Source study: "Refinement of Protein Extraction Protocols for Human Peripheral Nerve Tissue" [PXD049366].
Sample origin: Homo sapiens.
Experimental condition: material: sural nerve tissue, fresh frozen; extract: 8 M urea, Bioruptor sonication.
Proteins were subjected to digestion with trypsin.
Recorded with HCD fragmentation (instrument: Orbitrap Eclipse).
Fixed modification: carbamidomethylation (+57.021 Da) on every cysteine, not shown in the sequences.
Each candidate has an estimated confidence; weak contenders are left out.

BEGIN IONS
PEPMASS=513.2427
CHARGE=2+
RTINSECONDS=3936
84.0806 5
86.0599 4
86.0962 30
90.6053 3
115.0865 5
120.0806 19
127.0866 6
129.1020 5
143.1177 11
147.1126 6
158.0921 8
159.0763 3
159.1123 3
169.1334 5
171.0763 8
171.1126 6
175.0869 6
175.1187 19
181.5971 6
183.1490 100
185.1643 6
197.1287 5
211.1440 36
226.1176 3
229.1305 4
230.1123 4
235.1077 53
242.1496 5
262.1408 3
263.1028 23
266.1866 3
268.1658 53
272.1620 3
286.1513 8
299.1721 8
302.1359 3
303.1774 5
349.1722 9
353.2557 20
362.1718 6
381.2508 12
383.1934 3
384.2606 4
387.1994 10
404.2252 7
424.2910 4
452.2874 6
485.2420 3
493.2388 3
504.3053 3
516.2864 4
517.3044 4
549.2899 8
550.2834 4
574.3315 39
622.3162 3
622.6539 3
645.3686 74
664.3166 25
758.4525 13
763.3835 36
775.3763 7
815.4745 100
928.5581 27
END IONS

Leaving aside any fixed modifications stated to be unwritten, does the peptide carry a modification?
None.

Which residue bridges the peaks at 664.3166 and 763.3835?
A residue mass of 99.0684, that of valine (V), matches the observed gap of 99.0669.

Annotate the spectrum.
147.1126,y1
262.1408,y2
349.1722,y3
549.2899,y5
664.3166,y6
763.3835,y7
263.1028,b2
362.1718,b3
129.1020,y1-H2O
235.1077,a2
302.1359,internal-VDS
84.0806,immonium K-NH3
86.0962,immonium L/I
120.0806,immonium F

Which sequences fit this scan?
DFVDSLSDK [99%]

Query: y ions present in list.
y1, y2, y3, y5, y6 and y7.

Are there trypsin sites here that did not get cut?
Missed cleavages: none.

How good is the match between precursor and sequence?
The mass error is -0.4 ppm, as the calculated m/z is 513.2429.